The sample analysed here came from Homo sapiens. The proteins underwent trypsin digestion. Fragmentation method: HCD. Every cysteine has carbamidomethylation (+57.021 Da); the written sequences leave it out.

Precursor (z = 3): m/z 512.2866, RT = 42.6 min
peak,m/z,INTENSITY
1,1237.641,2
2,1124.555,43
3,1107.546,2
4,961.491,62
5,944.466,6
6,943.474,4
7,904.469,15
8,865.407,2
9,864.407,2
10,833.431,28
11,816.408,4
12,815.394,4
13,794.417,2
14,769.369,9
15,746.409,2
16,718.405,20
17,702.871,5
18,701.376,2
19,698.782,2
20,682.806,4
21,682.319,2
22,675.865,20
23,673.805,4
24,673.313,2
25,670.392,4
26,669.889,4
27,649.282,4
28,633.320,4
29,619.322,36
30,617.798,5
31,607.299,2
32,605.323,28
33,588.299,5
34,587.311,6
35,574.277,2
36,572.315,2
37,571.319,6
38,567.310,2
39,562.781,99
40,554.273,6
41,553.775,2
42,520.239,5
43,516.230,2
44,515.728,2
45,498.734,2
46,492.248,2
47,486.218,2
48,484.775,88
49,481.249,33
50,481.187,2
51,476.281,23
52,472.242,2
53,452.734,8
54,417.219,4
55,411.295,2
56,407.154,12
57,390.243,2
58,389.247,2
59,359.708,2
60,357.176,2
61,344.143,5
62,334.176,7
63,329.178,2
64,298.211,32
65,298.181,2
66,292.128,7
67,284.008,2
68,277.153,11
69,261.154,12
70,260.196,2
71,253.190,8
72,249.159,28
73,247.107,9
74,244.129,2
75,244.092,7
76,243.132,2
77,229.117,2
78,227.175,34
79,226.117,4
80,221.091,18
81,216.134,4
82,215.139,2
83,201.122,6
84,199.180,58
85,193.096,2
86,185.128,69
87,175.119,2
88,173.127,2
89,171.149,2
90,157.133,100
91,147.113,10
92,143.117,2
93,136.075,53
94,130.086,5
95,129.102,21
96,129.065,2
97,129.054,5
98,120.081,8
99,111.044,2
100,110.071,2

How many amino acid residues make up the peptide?
14 amino acid residues.

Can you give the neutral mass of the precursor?
The value is 1533.838 Da, the product of (m/z − 1.00728) and 3.

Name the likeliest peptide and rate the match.
ALLLYGADIESKNK
Confidence in the match: near certain, 99%
Alternatives: none found

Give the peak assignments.
157.133 is a2, 562.781 is y10^2+, 185.128 is b2, 961.491 is y9, 199.180 is internal-LL-CO, 136.075 is immonium Y, 1124.555 is y10, 619.322 is y11^2+, 227.175 is internal-LL, 481.249 is y9^2+, 298.211 is b3, 249.159 is internal-LY-CO, 833.431 is y7, 605.323 is y5, 476.281 is y4, 129.102 is y1-H2O, 718.405 is y6, 675.865 is y12^2+, 221.091 is internal-YG, 904.469 is y8, 407.154 is internal-YGAD, 261.154 is y2, 277.153 is internal-LY, 147.113 is y1, 452.734 is y8^2+, 334.176 is internal-LYG, 244.092 is internal-GAD, 292.128 is internal-YGA, 201.122 is internal-DI-CO, 554.273 is y10-NH3^2+, 944.466 is y9-NH3, 587.311 is y5-H2O, 130.086 is y1-NH3, 588.299 is y5-NH3, 216.134 is internal-SK, 816.408 is y7-NH3, 417.219 is y7^2+, 943.474 is y9-H2O, 359.708 is y6^2+, 357.176 is internal-GADI, 472.242 is y9-H2O^2+, 389.247 is y3, 193.096 is internal-YG-CO, 1237.641 is y11, 215.139 is internal-IE-CO, 411.295 is b4, 229.117 is internal-DI, 129.065 is internal-GA, 243.132 is internal-IE, 244.129 is y2-NH3, 701.376 is y6-NH3, 553.775 is y10-H2O^2+

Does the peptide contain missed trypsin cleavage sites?
Missed cleavages: 1; C-terminal to K12.